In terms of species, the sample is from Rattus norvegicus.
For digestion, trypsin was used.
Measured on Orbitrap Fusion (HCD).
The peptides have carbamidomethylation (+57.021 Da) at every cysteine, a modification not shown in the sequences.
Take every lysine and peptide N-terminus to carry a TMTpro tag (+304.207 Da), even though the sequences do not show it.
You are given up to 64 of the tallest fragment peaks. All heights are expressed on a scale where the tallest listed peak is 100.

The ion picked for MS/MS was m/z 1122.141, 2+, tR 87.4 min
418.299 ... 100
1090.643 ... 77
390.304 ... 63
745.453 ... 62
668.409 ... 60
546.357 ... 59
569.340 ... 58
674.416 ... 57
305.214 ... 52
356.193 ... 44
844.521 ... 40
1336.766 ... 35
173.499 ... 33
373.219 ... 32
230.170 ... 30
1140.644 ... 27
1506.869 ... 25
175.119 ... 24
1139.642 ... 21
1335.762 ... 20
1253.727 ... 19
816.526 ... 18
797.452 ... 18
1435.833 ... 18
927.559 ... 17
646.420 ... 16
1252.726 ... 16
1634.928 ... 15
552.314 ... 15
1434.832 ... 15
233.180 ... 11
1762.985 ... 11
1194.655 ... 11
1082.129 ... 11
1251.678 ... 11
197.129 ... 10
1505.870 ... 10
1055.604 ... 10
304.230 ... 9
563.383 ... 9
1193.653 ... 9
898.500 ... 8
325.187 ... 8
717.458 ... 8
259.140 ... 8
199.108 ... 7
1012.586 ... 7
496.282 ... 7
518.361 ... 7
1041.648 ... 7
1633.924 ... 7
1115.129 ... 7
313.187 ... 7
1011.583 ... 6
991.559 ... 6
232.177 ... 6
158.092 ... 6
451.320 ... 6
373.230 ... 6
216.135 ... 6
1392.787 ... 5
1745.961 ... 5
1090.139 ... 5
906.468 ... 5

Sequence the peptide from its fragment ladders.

The precursor, m/z 1122.141 with charge state 2+, has neutral mass 2242.267 Da.

y ladder as read from the C-terminus, with water plus a proton (19.018) as the base:
y1 175.119: +156.101 = R
y3 373.219: +198.100 = a mass that would fit P + T
y5 569.340: +196.121 = a mass that would fit P + V
y6 668.409: +99.069 = V
y7 797.452: +129.043 = E
y8 898.500: +101.048 = T
y9 1011.583: +113.083 = L/I
y? 1139.642: +128.059 = a mass that would fit Q, or A + G
y? 1252.726: +113.084 = L/I
Last y ion to whole peptide (MH+): 990.55 = an open gap

Stepping through the b ions from the N-terminus, beginning from a proton (1.007):
b1 418.299: +417.292 = L/I with the terminal +304.21
b2 546.357: +128.058 = Q
b3 674.416: +128.059 = Q
b4 745.453: +71.037 = A
b5 844.521: +99.068 = V
b6 991.559: +147.038 = M(+15.99)

These singly charged ions give only part of the sequence: LQQAVM(+15.99)L[gap 128.059]LTEV[gap 196.121][gap 198.100]R. Read L as L or I.

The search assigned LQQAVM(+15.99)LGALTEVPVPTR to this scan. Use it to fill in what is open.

128.059: GA, 128.059 by calculation
196.121: PV, 196.121 by calculation
198.100: PT, 198.100 by calculation
Total: 2242.268 Da calculated, 2242.267 Da from the precursor.

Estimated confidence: 0.99
Matched peaks: y1-NH3 = 158.092 | y1 = 175.119 | int VP = 197.129 | int PT = 199.108 | y2-NH3 = 259.140 | whole tag = 305.214 | y3-NH3 = 356.193 | y3 = 373.219 | a1 = 390.304 | b1 = 418.299 | a2 = 518.361 | b2 = 546.357 | y5-NH3 = 552.314 | y5 = 569.340 | a3 = 646.420 | y6 = 668.409 | b3 = 674.416 | a4 = 717.458 | b4 = 745.453 | y7 = 797.452 | a5 = 816.526 | b5 = 844.521 | y8 = 898.500 | b6-CH4SO = 927.559 | b6 = 991.559 | y9 = 1011.583 | y9 iso1 = 1012.586 | precursor-CH4SO++ = 1090.139 | y11 = 1139.642 | y11 iso1 = 1140.644 | y12 = 1252.726 | y12 iso1 = 1253.727 | y13-CH4SO = 1335.762 | y14-CH4SO = 1434.832 | y14-CH4SO iso1 = 1435.833 | y15-CH4SO = 1505.870 | y16-CH4SO = 1633.924